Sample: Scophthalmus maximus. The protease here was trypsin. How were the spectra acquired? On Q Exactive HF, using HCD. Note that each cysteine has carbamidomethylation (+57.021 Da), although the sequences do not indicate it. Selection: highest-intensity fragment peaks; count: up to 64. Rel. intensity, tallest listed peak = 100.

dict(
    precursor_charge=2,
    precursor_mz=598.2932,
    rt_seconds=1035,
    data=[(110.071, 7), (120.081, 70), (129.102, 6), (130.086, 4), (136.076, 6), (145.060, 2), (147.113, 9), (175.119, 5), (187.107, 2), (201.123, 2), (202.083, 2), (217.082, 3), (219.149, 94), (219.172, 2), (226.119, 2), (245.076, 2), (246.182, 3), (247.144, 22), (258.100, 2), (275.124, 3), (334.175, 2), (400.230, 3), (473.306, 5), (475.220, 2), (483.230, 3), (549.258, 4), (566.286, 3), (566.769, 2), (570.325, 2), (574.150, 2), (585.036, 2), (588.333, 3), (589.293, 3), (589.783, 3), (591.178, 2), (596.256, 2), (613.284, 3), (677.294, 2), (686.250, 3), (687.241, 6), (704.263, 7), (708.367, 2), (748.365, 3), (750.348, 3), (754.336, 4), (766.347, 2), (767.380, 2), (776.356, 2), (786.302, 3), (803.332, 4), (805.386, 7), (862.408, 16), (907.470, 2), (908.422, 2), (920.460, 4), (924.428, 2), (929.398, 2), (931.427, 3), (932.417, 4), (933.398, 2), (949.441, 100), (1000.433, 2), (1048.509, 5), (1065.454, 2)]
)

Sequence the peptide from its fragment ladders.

Given a precursor m/z of 598.2932 and a charge of 2+, the neutral mass equals 1194.572 Da.

Series: y; read from: C-terminus; start: water plus a proton (19.018):
y1 147.113: +128.095 = K
y2 246.182: +99.069 = V
y4 473.306: +227.124 = maybe A + R, or L/I + N, or Q + V; order not shown
y5 588.333: +115.027 = D
y6 748.365: +160.032 = C(+57.02)
y7 805.386: +57.021 = G
y8 862.408: +57.022 = G
y9 949.441: +87.033 = S
y10 1048.509: +99.068 = V
Difference between MH+ and the last y ion: 147.07 = F

b series, reading in from the N-terminus, initial value a proton (1.007):
b2 247.144: +246.137 = maybe F + V; order not shown
b3 334.175: +87.031 = S

Combined: FVSGGCD(227.124 Da)VK. These steps give only the mass of each gap.

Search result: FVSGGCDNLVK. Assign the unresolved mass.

227.124 Da is NL, whose residues add up to 227.127.
Its calculated mass is 1194.570 Da, and the precursor gives 1194.572.

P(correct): 0.99
Matched peaks: 120.08 is F immonium, 129.10 is y1-H2O, 130.09 is y1-NH3, 145.06 is int SG, 147.11 is y1, 187.11 is int VS, 202.08 is int SGG, 219.15 is a2, 246.18 is y2, 247.14 is b2, 334.18 is b3, 473.31 is y4, 475.22 is y9²⁺, 570.33 is y5-H2O, 588.33 is y5, 589.29 is prec-H2O²⁺, 589.78 is prec-NH3²⁺, 748.37 is y6, 805.39 is y7, 862.41 is y8, 931.43 is y9-H2O, 932.42 is y9-NH3, 949.44 is y9, 1048.51 is y10